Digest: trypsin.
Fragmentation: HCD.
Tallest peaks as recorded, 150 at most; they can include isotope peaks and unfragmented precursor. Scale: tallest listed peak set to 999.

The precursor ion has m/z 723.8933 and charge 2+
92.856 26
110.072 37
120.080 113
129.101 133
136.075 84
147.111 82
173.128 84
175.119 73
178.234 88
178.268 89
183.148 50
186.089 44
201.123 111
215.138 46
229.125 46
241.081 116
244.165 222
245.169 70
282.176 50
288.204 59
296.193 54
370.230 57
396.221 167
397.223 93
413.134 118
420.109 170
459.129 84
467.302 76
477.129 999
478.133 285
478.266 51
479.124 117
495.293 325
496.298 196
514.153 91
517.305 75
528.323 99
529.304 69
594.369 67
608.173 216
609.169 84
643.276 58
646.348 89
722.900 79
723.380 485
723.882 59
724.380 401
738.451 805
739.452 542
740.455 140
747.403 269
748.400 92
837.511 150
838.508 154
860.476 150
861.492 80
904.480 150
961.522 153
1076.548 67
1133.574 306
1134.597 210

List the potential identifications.
LSIGDTLTETQIR - very high, 99%

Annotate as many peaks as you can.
{"173.128": "a2", "175.119": "y1", "201.123": "b2", "288.204": "y2", "296.193": "b3-H2O", "517.305": "y4", "646.348": "y5", "747.403": "y6", "748.400": "y6 M+1", "860.476": "y7", "961.522": "y8", "1076.548": "y9", "1133.574": "y10"}

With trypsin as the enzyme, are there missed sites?
No.

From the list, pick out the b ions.
b2.